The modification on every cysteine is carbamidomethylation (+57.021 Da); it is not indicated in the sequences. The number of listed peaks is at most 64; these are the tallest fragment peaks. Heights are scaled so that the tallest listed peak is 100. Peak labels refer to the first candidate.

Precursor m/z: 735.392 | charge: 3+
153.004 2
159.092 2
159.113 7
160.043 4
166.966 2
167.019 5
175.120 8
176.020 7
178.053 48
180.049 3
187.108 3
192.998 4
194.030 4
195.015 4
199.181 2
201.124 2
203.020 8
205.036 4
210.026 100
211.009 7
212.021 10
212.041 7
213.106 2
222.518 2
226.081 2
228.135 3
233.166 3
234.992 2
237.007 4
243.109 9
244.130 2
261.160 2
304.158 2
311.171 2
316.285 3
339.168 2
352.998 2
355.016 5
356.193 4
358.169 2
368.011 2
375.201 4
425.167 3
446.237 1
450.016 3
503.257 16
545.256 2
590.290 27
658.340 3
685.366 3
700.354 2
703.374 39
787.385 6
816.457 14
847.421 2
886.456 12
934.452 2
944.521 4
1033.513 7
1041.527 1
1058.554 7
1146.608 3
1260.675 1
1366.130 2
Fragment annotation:
159.113 a2
175.120 y1
187.108 b2
304.158 y2
356.193 LNQ internal
358.169 y3-NH3
375.201 y3
446.237 y4
503.257 y5
545.256 b5
590.290 y6
658.340 b6
685.366 y7-H2O
703.374 y7
787.385 b7
816.457 y8
886.456 b8
944.521 y9
1033.513 b9
1041.527 y10-NH3
1058.554 y10
1146.608 b10
Best hit: SVDKDLEVFLNQLLSGAAER
Probability: 99%
Could also be: none close
Molecular formula: C96H158N26O33
Calculated monoisotopic mass: 2203.1485 Da
Matched intensity: 38%
Bond coverage: 16 of 19
Protein match: Enoyl-CoA hydratase/isomerase domain-containing protein (LtaPh_3633800, A0A640KUU3)
Position in protein: 1124-1143
Precursor neutral mass: 2203.154 Da

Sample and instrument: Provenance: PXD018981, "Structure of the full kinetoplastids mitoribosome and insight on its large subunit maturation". Species listed for the study: Leishmania tarentolae and Trypanosoma cruzi cruzi. Proteins were cut into peptides with trypsin. The peptide ions were fragmented by HCD; the mass spectrometer was Q Exactive.